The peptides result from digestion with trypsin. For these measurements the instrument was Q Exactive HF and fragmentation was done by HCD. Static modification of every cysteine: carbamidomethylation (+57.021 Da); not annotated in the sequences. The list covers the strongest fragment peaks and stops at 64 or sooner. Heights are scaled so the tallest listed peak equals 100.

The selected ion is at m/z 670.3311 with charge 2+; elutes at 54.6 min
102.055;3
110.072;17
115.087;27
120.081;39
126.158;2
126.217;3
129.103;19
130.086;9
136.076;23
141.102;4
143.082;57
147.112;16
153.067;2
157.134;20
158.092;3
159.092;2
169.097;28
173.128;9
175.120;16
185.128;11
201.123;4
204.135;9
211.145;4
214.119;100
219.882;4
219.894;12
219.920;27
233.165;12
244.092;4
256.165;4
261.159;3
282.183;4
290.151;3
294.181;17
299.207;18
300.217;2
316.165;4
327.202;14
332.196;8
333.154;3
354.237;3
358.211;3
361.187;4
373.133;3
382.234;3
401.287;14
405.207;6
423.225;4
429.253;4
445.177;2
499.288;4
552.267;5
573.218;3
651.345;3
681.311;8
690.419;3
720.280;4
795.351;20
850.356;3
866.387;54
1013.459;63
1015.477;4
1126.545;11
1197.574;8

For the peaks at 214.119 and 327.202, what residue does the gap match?
A gap of 113.083 fits leucine or isoleucine (L/I), residue mass 113.084.

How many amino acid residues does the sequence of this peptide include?
Length: 12 residues.

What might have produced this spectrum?
AAALFANEEEFK [99%]

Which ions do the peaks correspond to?
y1 (147.112) | y2 (294.181) | y3 (423.225) | y4 (552.267) | y5 (681.311) | y6 (795.351) | y7 (866.387) | y8 (1013.459) | y9 (1126.545) | y10 (1197.574) | b2 (143.082) | b3 (214.119) | b4 (327.202) | y1-H2O (129.103) | y1-NH3 (130.086) | y3-H2O (405.207) | a2 (115.087) | a4 (299.207) | int AL-CO (157.134) | int AL (185.128) | int LF-CO (233.165) | int NE (244.092) | int AAL (256.165) | int LF (261.159) | int ALF (332.196) | int FAN (333.154) | int NEE (373.133) | immonium E (102.055) | immonium F (120.081)

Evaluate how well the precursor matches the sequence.
The deviation from the calculated m/z of 670.3301 is +1.5 ppm.